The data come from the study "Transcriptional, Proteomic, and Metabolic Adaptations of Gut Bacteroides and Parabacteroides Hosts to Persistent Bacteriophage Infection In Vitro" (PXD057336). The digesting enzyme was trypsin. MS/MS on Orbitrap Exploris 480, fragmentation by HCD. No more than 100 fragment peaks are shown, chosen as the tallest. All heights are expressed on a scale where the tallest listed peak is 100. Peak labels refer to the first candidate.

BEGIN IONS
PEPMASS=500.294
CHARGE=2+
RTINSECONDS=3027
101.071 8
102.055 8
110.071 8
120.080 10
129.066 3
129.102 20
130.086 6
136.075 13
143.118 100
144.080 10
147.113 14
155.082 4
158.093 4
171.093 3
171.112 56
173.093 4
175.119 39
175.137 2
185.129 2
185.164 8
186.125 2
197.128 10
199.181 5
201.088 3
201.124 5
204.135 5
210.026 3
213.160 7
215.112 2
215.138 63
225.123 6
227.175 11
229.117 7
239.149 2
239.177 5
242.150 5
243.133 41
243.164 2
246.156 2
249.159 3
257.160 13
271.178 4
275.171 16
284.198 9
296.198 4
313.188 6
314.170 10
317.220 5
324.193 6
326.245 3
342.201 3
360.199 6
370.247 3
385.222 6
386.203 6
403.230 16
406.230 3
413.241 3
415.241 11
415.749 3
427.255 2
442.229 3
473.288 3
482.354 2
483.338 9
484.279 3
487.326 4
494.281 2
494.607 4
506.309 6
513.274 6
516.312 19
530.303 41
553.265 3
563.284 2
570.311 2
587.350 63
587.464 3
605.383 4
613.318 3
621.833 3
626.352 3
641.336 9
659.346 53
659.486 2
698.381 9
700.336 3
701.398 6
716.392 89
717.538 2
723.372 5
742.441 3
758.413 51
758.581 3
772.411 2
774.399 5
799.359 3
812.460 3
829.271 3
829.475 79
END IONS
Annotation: {"147.11": "y1+ +K", "204.14": "y2+ +G", "275.17": "y3+ +A", "403.23": "y4+ +Q", "516.31": "y5+ +I", "587.35": "y6+ +A", "716.39": "y7+ +E", "829.48": "y8+ +I", "415.24": "y8++", "171.11": "b2+ +AV", "284.20": "b3+ +I", "413.24": "b4+ +E", "484.28": "b5+ +A", "129.10": "y1-H2O+", "130.09": "y1-NH3+", "186.13": "y2-H2O+", "257.16": "y3-H2O+", "385.22": "y4-H2O+", "386.20": "y4-NH3+", "698.38": "y7-H2O+", "143.12": "a2+", "129.07": "internal AG", "173.09": "internal EA-CO", "185.13": "internal AI", "185.16": "internal VI-CO", "201.09": "internal EA", "213.16": "internal VI", "242.15": "internal IQ", "313.19": "internal AIQ", "314.17": "internal IEA", "427.26": "internal IEAI", "442.23": "internal EAIQ", "101.07": "imm. Q", "102.06": "imm. E"}
Peptide: AVIEAIQAGK
Match confidence: very high
Modified residues: none
Calculated mass: 998.5760 Da
Explained intensity: 53%
Bonds covered: 8 of 9
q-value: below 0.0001
Probable second peptide in the scan: EIVEGLNAR, charge 2, m/z 500.77; its peaks: y1+ 175.12, b2+ 243.13, y2+ 246.16, b3+ 342.20, y3+ 360.20, y5+ 530.30, y6+ 659.35, y7+ 758.41